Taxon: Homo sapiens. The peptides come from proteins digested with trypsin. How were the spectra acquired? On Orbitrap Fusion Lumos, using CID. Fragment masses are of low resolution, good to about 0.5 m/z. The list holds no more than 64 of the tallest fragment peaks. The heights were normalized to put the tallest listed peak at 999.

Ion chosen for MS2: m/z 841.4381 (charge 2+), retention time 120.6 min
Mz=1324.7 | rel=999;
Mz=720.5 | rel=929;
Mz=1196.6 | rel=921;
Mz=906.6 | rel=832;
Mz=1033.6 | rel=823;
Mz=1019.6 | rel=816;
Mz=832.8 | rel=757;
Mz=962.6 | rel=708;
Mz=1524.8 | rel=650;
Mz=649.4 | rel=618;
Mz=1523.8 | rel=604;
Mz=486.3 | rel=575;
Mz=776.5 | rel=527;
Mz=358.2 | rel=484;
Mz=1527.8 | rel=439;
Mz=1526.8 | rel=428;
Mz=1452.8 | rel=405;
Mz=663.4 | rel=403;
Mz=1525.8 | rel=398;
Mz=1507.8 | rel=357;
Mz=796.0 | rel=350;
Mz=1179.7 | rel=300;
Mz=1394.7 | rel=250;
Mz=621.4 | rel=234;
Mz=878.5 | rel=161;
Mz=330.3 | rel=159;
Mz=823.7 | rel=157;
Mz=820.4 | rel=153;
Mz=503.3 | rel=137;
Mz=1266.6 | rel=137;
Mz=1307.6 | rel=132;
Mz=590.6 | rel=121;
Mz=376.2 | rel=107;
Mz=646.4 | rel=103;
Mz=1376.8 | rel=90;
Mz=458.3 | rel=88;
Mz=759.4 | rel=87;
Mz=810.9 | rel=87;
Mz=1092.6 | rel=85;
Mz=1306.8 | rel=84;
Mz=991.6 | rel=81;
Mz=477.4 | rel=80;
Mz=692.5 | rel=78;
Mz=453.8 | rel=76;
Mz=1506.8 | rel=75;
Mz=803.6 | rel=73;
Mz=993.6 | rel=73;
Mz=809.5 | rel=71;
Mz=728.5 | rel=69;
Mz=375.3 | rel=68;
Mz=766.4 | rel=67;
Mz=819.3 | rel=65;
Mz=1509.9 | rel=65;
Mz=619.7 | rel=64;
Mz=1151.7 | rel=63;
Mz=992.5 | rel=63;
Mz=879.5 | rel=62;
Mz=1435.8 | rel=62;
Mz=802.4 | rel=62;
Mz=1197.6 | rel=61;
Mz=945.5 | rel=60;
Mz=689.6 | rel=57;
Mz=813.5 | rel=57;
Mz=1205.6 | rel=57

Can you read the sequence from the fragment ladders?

With m/z 841.4381 and charge 2+, the precursor has a neutral mass of 1680.862 Da.

y series (read from the C-terminus; start 19.018, water plus a proton):
y(n) 503.3: +484.3 = an unread stretch
y(n) 663.4: +160.1 = C(+57.02)
y(n) 776.5: +113.1 = L/I
y(n) 962.6: +186.1 = W
y(n) 1033.6: +71.0 = A
y(n) 1196.6: +163.0 = Y
y(n) 1324.7: +128.1 = Q
From: last y ion; to: whole peptide (MH+); difference: 357.2 = Q with the terminal +229.16

For the b series, read from the N-terminus and start from a proton (1.007):
b1 358.2: +357.2 = Q with the terminal +229.16
b2 486.3: +128.1 = Q
b3 649.4: +163.1 = Y
b4 720.5: +71.1 = A
b5 906.6: +186.1 = W
b6 1019.6: +113.0 = L/I
b7 1179.7: +160.1 = C(+57.02)
b8 1266.6: +86.9 = S
b9 1394.7: +128.1 = Q
b10 1507.8: +113.1 = L/I
Going from the last b ion to the whole peptide (MH+ minus water): 156.1 = R

matched_peptide = (tmt)-QQYAWLC(cam)SQLR; calculated_mass = 1680.861 Da. The masses do not tell L from I, so that choice is not read from the ladders.

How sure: high, 99%
Annotated peaks:
* 330.3 = a1
* 358.2 = b1
* 458.3 = a2
* 486.3 = b2
* 503.3 = y4
* 621.4 = a3
* 646.4 = y5-NH3
* 649.4 = b3
* 663.4 = y5
* 692.5 = a4
* 720.5 = b4
* 759.4 = y6-NH3
* 776.5 = y6
* 832.8 = precursor-H2O 2+
* 878.5 = a5
* 906.6 = b5
* 945.5 = y7-NH3
* 962.6 = y7
* 991.6 = a6
* 1019.6 = b6
* 1033.6 = y8
* 1151.7 = a7
* 1179.7 = b7
* 1196.6 = y9
* 1197.6 = y9 iso1
* 1266.6 = b8
* 1306.8 = y10-H2O
* 1307.6 = y10-NH3
* 1324.7 = y10
* 1376.8 = b9-H2O
* 1394.7 = b9
* 1507.8 = b10